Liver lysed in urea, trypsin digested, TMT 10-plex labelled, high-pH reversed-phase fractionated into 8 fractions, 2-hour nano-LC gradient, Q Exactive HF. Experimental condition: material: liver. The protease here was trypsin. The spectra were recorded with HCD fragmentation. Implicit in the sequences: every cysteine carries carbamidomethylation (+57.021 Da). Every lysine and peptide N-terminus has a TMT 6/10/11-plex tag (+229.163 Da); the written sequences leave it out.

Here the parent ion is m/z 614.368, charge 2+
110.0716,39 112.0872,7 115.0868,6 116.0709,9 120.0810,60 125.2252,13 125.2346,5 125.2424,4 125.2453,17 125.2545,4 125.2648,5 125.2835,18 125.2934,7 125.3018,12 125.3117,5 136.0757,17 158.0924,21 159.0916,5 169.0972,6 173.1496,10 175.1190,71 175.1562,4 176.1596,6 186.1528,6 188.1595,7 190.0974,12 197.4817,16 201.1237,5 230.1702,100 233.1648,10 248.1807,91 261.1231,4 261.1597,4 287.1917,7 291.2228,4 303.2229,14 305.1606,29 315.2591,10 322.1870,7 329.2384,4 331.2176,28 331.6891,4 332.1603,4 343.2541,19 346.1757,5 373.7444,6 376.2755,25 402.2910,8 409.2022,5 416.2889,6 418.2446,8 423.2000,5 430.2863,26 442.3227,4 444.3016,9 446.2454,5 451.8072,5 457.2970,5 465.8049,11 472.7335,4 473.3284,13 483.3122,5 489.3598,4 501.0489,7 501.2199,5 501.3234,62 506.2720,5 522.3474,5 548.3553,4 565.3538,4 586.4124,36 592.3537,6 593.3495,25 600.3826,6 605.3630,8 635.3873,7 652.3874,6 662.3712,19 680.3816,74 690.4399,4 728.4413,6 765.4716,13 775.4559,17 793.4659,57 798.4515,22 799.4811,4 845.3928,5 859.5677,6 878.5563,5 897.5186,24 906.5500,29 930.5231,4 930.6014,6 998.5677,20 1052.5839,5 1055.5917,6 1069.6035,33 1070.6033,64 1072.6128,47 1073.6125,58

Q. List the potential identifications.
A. TVYSLLFR
Probability: 0.99
Alternatives: none

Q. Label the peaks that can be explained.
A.
ion	m/z
Imm-R-NH3	112.0872
Imm-F	120.0810
Imm-Y	136.0757
y1-NH3	158.0924
y1	175.1190
cleaved tag	230.1702
a1	303.2229
y2-NH3	305.1606
y2	322.1870
b1	331.2176
a2	402.2910
y3-NH3	418.2446
b2	430.2863
y4	548.3553
a3	565.3538
b3	593.3495
p-H2O++	605.3630
y5	635.3873
a4	652.3874
b4-H2O	662.3712
b4	680.3816
a5	765.4716
b5-H2O	775.4559
b5	793.4659
y6	798.4515
a6	878.5563
y7	897.5186
b6	906.5500